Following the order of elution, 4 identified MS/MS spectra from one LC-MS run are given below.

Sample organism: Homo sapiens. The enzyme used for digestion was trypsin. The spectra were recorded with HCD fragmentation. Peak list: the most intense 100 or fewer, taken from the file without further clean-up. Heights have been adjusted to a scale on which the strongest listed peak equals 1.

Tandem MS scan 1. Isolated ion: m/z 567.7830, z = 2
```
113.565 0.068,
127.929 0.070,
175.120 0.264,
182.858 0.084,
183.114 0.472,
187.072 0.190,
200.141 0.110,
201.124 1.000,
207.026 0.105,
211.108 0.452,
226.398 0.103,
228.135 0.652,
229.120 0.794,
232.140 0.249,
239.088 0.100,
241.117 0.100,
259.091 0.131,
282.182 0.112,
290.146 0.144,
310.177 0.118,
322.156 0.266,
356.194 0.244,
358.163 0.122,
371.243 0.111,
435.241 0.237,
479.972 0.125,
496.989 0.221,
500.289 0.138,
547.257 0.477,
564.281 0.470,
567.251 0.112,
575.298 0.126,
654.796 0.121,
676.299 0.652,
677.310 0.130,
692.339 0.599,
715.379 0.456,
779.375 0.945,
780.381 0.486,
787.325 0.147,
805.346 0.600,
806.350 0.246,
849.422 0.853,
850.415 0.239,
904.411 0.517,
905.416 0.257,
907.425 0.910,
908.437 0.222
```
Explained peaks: 779.375 is y6 | 228.135 is b2 | 692.339 is y5 | 780.381 is y6+i | 547.257 is y4-NH3 | 564.281 is y4 | 715.379 is y6-CH4SO | 211.108 is b2-NH3 | 322.156 is y2 | 175.120 is y1 | 356.194 is b3 | 435.241 is y3 | 371.243 is y3-CH4SO | 200.141 is a2
Rank 1: LNQSQEIM(ox)R
Confidence in the match: 0.99
PTMs: oxidation on M8
Calculated monoisotopic mass: 1133.5499 Da
Protein: V-type proton ATPase 116 kDa subunit a 2 (ATP6V0A2, Q9Y487)
Precursor neutral mass: 1133.551 Da

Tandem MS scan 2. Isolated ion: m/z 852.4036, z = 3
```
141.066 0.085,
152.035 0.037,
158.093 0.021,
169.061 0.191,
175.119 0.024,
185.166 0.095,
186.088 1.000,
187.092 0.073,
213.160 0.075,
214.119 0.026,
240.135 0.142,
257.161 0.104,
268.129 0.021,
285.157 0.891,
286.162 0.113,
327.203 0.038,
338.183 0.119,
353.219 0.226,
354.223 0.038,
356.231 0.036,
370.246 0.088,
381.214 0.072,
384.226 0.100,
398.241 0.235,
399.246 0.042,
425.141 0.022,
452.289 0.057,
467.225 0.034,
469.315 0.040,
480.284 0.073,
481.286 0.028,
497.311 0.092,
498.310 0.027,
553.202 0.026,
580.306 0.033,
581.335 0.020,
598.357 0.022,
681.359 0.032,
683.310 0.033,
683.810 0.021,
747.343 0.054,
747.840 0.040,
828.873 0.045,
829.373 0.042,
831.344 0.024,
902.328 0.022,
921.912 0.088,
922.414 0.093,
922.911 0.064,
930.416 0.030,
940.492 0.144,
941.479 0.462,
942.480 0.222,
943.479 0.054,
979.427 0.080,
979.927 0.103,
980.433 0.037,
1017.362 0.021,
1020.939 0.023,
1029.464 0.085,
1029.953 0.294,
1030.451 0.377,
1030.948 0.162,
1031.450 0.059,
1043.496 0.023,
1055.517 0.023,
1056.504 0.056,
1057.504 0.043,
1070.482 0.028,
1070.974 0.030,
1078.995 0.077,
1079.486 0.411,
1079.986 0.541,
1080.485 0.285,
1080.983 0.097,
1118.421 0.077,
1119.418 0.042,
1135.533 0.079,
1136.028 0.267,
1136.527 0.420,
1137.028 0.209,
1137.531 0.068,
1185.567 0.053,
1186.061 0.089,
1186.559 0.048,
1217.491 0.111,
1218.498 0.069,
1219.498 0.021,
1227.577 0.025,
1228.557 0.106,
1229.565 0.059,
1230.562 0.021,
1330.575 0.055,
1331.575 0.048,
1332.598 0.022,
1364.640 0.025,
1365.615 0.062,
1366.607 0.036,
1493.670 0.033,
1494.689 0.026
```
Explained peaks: 186.088 is b2 | 285.157 is b3 | 1079.986 is y18^2+i | 941.479 is y7 | 1136.527 is y19^2+i | 1079.486 is y18^2 | 1030.451 is y17^2+i | 1029.953 is y17^2 | 1080.485 is y18^2+2i | 1136.028 is y19^2 | 398.241 is b4 | 942.480 is y7+i | 1137.028 is y19^2+2i | 169.061 is b2-NH3 | 1030.948 is y17^2+2i | 338.183 is y2 | 286.162 is b3+i | 1228.557 is y10 | 257.161 is a3 | 979.927 is y16^2+i | 1080.983 is y18^2+3i | 185.166 is int. VI-CO | 922.414 is y15^2+i | 497.311 is b5 | 1186.061 is y20^2+i | 370.246 is a4 | 921.912 is y15^2 | 979.427 is y16^2 | 213.160 is int. VI | 187.092 is b2+i | 480.284 is b5-NH3 | 381.214 is b4-NH3 | 1137.531 is y19^2+3i | 922.911 is y15^2+2i | 1365.615 is y11 | 1229.565 is y10+i | 1031.450 is y17^2+3i | 1056.504 is y8 | 943.479 is y7+2i | 747.343 is y13^2 | 1185.567 is y20^2 | 1186.559 is y20^2+2i | 828.873 is y14^2 | 1057.504 is y8+i | 399.246 is b4+i | 829.373 is y14^2+i | 747.840 is y13^2+i | 469.315 is a5 | 327.203 is int. NVI | 980.433 is y16^2+2i | 1366.607 is y11+i | 467.225 is y3 | 683.310 is y11^2 | 580.306 is y4 | 1493.670 is y13 | 681.359 is y5 | 481.286 is b5-NH3+i | 1070.482 is y18-H2O^2 | 498.310 is b5+i | 214.119 is int. NV | 175.119 is y1 | 1020.939 is y17-H2O^2 | 425.141 is int. HGDD | 598.357 is b6 | 268.129 is b3-NH3 | 683.810 is y11^2+i | 1230.562 is y10+2i | 158.093 is a2 | 581.335 is b6-NH3
Rank 1: ANVIVTDWYGAHGDDPYTLQ(deam)YR
Confidence in the match: 0.99
PTMs: deamidation on Q20
Calculated monoisotopic mass: 2554.1765 Da
Protein: Calcium-activated chloride channel regulator 2 (CLCA2, Q9UQC9)
Precursor neutral mass: 2554.189 Da

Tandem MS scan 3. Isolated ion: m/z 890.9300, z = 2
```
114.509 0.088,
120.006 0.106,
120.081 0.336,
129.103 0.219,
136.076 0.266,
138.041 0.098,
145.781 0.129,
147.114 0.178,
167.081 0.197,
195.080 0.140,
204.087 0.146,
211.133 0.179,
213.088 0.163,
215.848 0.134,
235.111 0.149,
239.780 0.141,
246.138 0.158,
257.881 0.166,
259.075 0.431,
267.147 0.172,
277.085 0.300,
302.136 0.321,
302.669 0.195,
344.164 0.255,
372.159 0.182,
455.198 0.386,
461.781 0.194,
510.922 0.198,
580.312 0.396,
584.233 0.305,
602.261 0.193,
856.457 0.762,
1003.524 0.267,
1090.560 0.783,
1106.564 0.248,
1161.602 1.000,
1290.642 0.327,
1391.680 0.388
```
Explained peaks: 1161.602 is y10 | 1090.560 is y9 | 856.457 is y7 | 259.075 is b2-H2O | 580.312 is y5 | 1391.680 is y12 | 120.081 is imm F | 1290.642 is y11 | 302.136 is int. TEA | 277.085 is b2 | 1003.524 is y8 | 136.076 is imm Y | 129.103 is y1-H2O | 372.159 is b3-H2O | 147.114 is y1 | 213.088 is b2-CH4SO
Rank 1: EM(ox)ITEASFYLFNATK
Confidence in the match: 0.99
PTMs: oxidation on M2
Calculated monoisotopic mass: 1779.8389 Da
Protein: Calcium-activated chloride channel regulator 2 (CLCA2, Q9UQC9)
Precursor neutral mass: 1779.845 Da

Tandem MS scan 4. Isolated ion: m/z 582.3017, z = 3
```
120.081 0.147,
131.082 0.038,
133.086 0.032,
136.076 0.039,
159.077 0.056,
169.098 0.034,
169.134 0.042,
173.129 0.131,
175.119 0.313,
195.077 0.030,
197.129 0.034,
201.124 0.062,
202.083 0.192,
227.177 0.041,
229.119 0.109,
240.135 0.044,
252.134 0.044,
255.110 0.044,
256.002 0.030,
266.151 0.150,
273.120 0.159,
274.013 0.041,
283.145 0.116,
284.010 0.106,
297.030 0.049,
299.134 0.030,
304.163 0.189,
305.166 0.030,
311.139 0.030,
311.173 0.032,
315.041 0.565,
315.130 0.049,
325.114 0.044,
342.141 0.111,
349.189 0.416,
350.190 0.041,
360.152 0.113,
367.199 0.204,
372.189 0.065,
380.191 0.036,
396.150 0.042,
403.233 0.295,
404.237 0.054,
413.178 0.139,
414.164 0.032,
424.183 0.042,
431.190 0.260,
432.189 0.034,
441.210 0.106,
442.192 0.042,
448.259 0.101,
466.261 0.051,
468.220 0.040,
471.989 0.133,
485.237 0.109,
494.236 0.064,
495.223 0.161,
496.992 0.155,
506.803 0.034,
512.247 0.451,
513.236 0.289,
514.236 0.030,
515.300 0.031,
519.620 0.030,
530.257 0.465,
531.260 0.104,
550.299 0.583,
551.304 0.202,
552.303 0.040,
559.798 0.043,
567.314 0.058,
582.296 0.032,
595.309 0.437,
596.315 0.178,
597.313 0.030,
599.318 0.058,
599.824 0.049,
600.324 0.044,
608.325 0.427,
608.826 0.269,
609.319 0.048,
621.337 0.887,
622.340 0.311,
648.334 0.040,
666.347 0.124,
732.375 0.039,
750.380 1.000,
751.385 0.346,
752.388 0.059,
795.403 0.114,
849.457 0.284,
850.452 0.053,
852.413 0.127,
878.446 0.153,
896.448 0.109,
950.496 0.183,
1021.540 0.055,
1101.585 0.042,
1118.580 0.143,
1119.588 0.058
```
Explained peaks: 750.380 is y6 | 621.337 is y5 | 550.299 is y4 | 530.257 is b6 | 512.247 is b6-H2O | 595.309 is int. PPATVE | 608.325 is y11^2 | 751.385 is y6+i | 175.119 is y1 | 622.340 is y5+i | 403.233 is y3 | 513.236 is b6-NH3 | 849.457 is y7 | 608.826 is y11^2+i | 431.190 is b5 | 367.199 is int. PPAT | 551.304 is y4+i | 202.083 is int. SN | 304.163 is y2 | 950.496 is y8 | 596.315 is int. PPATVE+i | 273.120 is b3 | 878.446 is b10-H2O | 266.151 is int. PPA | 120.081 is imm F | 1118.580 is y10 | 413.178 is b5-H2O | 173.129 is int. TV-CO | 795.403 is b9 | 360.152 is b4 | 342.141 is b4-H2O | 229.119 is int. VE | 896.448 is b10 | 531.260 is b6+i | 372.189 is int. NSAV | 201.124 is int. TV | 752.388 is y6+2i | 1119.588 is y10+i | 599.318 is y11-H2O^2 | 159.077 is b2 | 1021.540 is y9 | 404.237 is y3+i | 850.452 is y7+i | 599.824 is y11-H2O^2+i | 600.324 is y11-H2O^2+2i | 255.110 is b3-H2O | 559.798 is y10^2 | 169.134 is int. VP-CO | 552.303 is y4+2i | 732.375 is y6-H2O | 131.082 is a2 | 169.098 is int. PA | 197.129 is int. VP | 414.164 is b5-NH3 | 311.173 is y5^2 | 305.166 is y2+i | 514.236 is b6-NH3+i
Rank 1: ASNSAVPPATVEAFVER
Confidence in the match: 0.99
PTMs: none
Calculated monoisotopic mass: 1743.8792 Da
Protein: Calcium-activated chloride channel regulator 2 (CLCA2, Q9UQC9)
Precursor neutral mass: 1743.883 Da